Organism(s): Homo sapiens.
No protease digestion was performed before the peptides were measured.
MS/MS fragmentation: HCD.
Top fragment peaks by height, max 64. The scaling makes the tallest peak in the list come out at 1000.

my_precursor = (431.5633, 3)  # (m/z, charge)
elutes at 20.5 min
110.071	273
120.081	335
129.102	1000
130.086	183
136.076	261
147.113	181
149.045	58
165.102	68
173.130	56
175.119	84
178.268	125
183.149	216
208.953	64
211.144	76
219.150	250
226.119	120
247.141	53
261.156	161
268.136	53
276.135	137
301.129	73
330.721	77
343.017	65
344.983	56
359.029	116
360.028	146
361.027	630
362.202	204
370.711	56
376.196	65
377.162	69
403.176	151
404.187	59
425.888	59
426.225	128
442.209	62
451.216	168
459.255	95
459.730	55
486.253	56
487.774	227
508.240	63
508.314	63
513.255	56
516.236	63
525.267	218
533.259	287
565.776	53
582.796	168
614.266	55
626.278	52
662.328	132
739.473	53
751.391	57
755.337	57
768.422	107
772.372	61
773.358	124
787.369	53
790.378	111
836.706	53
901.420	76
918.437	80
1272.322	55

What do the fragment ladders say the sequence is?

The 3+ precursor at m/z 431.5633 corresponds to a neutral mass of 1291.668 Da.

The y series goes from the C-terminus, and its starting value is water plus a proton (19.018):
y1 147.113: +128.095 = K
y2 261.156: +114.043 = N
y3 362.202: +101.046 = T
y4 525.267: +163.065 = Y
y5 662.328: +137.061 = H
y6 790.378: +128.050 = Q
y7 918.437: +128.059 = Q
From the last y ion up to MH+: 374.24 = a gap, left open

Partial sequence: <gap 374.24>QQHYTNK.

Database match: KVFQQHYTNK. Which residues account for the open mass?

KVF accounts for the 374.24 gap (calc. 374.232).
Whole peptide: calculated 1291.667 Da, measured 1291.668.

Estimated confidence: very strong
Peaks accounted for: 110.071 = immonium H, 120.081 = immonium F, 129.102 = y1-H2O, 130.086 = y1-NH3, 136.076 = immonium Y, 147.113 = y1, 211.144 = b2-NH3, 261.156 = y2, 276.135 = internal FQ, 301.129 = internal HY, 362.202 = y3, 376.196 = b6-NH3++, 425.888 = parent-NH3+++, 451.216 = y7-NH3++, 459.730 = y7++, 508.240 = y4-NH3, 525.267 = y4, 533.259 = y8++, 582.796 = y9++, 662.328 = y5, 751.391 = b6-NH3, 768.422 = b6, 772.372 = y6-H2O, 773.358 = y6-NH3, 790.378 = y6, 901.420 = y7-NH3, 918.437 = y7